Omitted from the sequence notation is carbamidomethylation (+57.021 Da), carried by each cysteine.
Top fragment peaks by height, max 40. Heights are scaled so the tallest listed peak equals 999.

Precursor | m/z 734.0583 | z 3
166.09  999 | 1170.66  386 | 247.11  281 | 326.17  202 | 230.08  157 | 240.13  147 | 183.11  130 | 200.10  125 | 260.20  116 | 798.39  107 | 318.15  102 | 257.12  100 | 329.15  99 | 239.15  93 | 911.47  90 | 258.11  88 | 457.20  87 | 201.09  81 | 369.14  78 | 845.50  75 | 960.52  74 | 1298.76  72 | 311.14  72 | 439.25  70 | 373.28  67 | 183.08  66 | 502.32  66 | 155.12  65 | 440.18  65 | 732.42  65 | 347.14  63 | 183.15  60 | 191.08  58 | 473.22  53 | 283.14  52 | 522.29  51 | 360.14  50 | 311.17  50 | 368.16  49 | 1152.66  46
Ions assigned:
183.11	b2-CH4SO
247.11	b2
257.12	int(AQG)
258.11	int(GAE)
260.20	y2
311.14	int(EAQ-H2O)
318.15	b3
326.17	int(PLD)
329.15	int(EAQ)
347.14	int(M[+15.9949]AQ)
360.14	int(TEE)
373.28	y3
439.25	int(PLDL)
473.22	int(LTEE)
502.32	y4
732.42	y6
845.50	y7
960.52	y8
1152.66	y10-H2O
1170.66	y10
1298.76	y11
Best candidate: VM[+15.9949]AQGAEAQKPLDLTEELLK
Probability correct: 99%
Alternative assignments: none close
Modifications: oxidation on M2; Molecular formula: C95H162N24O33S; Theoretical neutral mass: 2199.1457 Da; Precursor error: +3.4 ppm; Precursor neutral mass: 2199.153 Da

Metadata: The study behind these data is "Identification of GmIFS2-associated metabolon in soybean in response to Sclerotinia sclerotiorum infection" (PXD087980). Sample species: Glycine max. The sample: strain: Williams 82; material: stem; genotype: GmIFS2-YFP transgenic; treatment: Sclerotinia sclerotiorum infection; extract: anti-GFP co-immunoprecipitation. Proteins were digested with trypsin. Mass spectrometer used: Q Exactive.